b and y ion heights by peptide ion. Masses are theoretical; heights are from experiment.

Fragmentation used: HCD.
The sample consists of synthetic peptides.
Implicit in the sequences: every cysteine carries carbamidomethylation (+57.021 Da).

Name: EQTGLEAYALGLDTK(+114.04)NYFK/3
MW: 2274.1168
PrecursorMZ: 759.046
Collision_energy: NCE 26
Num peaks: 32
147.11 12 y_1
258.11 33 b_2
294.18 17 y_2
359.16 4 b_3
416.18 3 b_4
457.24 6 y_3
457.74 3 y_6^2
515.25 6 y_7^2
529.26 4 b_5
571.29 17 y_4
571.80 10 y_8^2
600.31 28 y_9^2
656.85 25 y_10^2
658.30 5 b_6
692.37 25 y_11^2
729.34 8 b_7
773.90 34 y_12^2
809.42 56 y_13^2
813.43 14 y_5
873.94 100 y_14^2
892.40 5 b_8
914.47 20 y_6
930.48 27 y_15^2
958.99 52 y_16^2
963.44 9 b_9
1009.52 75 y_17^2
1029.50 46 y_7
1142.58 18 y_8
1199.61 87 y_9
1312.69 27 y_10
1383.73 16 y_11
1546.79 5 y_12

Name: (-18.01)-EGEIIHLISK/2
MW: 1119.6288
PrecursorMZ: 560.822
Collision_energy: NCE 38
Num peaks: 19
147.11 43 y_1
169.06 15 b_2
234.14 100 y_2
298.10 34 b_3
299.19 14 y_5^2
347.23 43 y_3
355.73 9 y_6^2
411.19 41 b_4
412.27 4 y_7^2
460.31 44 y_4
505.31 2 y_9^2
524.27 16 b_5
597.37 63 y_5
661.33 99 b_6
710.46 34 y_6
774.41 40 b_7
823.54 4 y_7
887.50 11 b_8
974.53 2 b_9

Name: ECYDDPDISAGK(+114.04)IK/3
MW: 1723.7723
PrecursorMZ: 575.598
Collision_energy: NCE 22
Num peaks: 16
147.11 21 y_1
290.08 5 b_2
315.70 6 y_5^2
359.22 18 y_6^2
415.76 12 y_7^2
502.33 6 y_3
521.80 40 y_9^2
559.36 47 y_4
579.31 12 y_10^2
630.39 39 y_5
636.83 24 y_11^2
683.20 25 b_5
717.43 100 y_6
830.51 10 y_7
895.28 55 b_7
1008.36 8 b_8

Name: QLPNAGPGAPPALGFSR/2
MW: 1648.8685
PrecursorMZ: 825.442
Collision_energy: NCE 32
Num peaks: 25
175.12 2 y_1
242.15 7 b_2
262.15 2 y_2
339.20 2 b_3
422.74 7 y_8^2
466.24 7 y_4
524.28 3 b_5
535.29 6 y_11^2
563.80 2 y_12^2
579.32 3 y_5
581.30 3 b_6
650.36 1 y_6
678.36 1 b_7
704.87 64 y_15^2
747.41 6 y_7
761.41 4 y_16^2
806.42 4 b_9
844.47 100 y_8
915.50 8 y_9
972.53 6 y_10
1069.58 46 y_11
1126.60 41 y_12
1197.64 14 y_13
1311.68 4 y_14
1408.73 20 y_15

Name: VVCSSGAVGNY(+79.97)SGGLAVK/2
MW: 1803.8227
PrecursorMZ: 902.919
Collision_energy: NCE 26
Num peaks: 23
147.11 6 y_1
199.14 5 b_2
246.18 2 y_2
317.22 10 y_3
359.17 19 b_3
446.21 2 b_4
544.35 3 y_6
590.26 3 b_6
631.38 9 y_7
661.30 27 b_7
760.37 20 b_8
803.85 36 y_16^2
817.39 2 b_9
853.38 2 y_17^2
874.41 9 y_8
988.45 8 y_9
1045.47 100 y_10
1144.54 36 y_11
1215.58 10 y_12
1272.60 27 y_13
1359.63 15 y_14
1446.66 14 y_15
1488.62 2 b_15

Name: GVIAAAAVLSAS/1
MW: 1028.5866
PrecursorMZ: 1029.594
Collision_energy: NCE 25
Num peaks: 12
270.18 1 b_3
341.22 3 b_4
377.20 1 y_4
412.26 8 b_5
483.29 22 b_6
547.31 2 y_6
554.33 74 b_7
618.35 1 y_7
653.40 100 b_8
766.48 41 b_9
853.51 16 b_10
924.55 5 b_11

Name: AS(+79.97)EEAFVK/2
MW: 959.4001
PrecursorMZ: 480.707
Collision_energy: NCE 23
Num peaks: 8
147.11 100 y_1
239.04 22 b_2
246.18 26 y_2
393.25 28 y_3
464.29 49 y_4
593.33 70 y_5
722.37 65 y_6
889.37 26 y_7

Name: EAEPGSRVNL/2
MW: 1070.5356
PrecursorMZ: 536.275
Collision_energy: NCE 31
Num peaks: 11
132.10 3 y_1
201.09 16 b_2
246.14 3 y_2
330.13 3 b_3
371.71 53 y_7^2
501.31 1 y_4
588.35 4 y_5
645.37 20 y_6
742.42 100 y_7
871.46 7 y_8
942.50 1 y_9

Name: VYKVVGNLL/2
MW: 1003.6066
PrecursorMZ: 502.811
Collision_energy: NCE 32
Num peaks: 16
132.10 100 y_1
245.19 74 y_2
263.14 23 b_2
380.72 4 b_7^2
391.23 31 b_3
416.25 4 y_4
453.28 7 y_8^2
490.30 65 b_4
515.32 16 y_5
589.37 33 b_5
614.39 5 y_6
646.39 17 b_6
742.48 77 y_7
760.44 68 b_7
873.52 23 b_8
905.55 31 y_8

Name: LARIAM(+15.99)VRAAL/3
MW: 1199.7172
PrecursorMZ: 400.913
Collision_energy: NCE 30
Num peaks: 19
132.10 26 y_1
185.13 4 b_2
203.14 4 y_2
263.18 2 b_5^2
336.70 1 b_6^2
341.23 6 b_3
430.28 9 y_4
454.31 5 b_4
464.28 18 b_8^2
499.80 16 b_9^2
508.81 18 y_9^2
525.35 13 b_5
529.35 17 y_5
535.32 44 b_10^2
544.32 100 y_10^2
672.39 3 b_6
676.38 6 y_6
747.42 2 y_7
860.50 1 y_8

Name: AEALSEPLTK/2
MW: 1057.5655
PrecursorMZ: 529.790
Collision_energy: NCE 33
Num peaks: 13
147.11 15 y_1
201.09 100 b_2
248.16 13 y_2
272.12 53 b_3
361.24 2 y_3
385.21 2 b_4
394.23 2 y_7^2
458.30 61 y_4
587.34 10 y_5
674.37 72 y_6
787.46 31 y_7
858.49 61 y_8
987.54 1 y_9

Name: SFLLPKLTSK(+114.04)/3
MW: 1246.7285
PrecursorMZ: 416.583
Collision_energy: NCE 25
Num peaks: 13
235.11 57 b_2
261.16 13 y_1
348.19 34 b_3
394.24 100 y_6^2
449.24 7 y_3
450.78 27 y_7^2
461.28 2 b_4
507.32 5 y_8^2
562.32 4 y_4
690.41 5 y_5
787.47 84 y_6
799.51 1 b_7
900.56 4 b_8

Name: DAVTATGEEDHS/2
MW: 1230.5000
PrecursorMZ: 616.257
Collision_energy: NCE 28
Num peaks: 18
187.07 59 b_2
243.11 7 y_2
286.14 43 b_3
358.14 6 y_3
387.19 23 b_4
387.65 2 y_7^2
423.17 1 y_8^2
458.22 6 b_5
473.69 5 y_9^2
487.18 6 y_4
523.23 10 y_10^2
559.27 5 b_6
616.22 5 y_5
673.24 38 y_6
774.29 59 y_7
845.33 49 y_8
946.37 100 y_9
1045.44 6 y_10

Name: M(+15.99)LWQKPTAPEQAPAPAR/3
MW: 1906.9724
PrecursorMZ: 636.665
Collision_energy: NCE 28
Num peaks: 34
172.11 2 y_3^2
175.12 3 y_1
256.15 18 y_5^2
261.13 13 b_2
291.67 2 y_6^2
343.21 10 y_3
414.25 4 y_4
447.21 13 b_3
451.23 1 b_7^2
468.75 25 y_9^2
486.75 2 b_8^2
504.27 2 y_10^2
511.30 100 y_5
535.28 2 b_9^2
575.26 7 b_4
582.34 26 y_6
599.80 3 b_10^2
603.32 3 y_12^2
663.83 5 b_11^2
667.36 8 y_13^2
699.35 4 b_12^2
703.36 3 b_5
710.39 19 y_7
731.39 2 y_14^2
800.41 1 b_6
824.43 10 y_15^2
839.44 7 y_8
901.46 2 b_7
936.49 15 y_9
972.50 17 b_8
1007.53 1 y_10
1198.59 3 b_10
1205.63 9 y_12
1333.72 1 y_13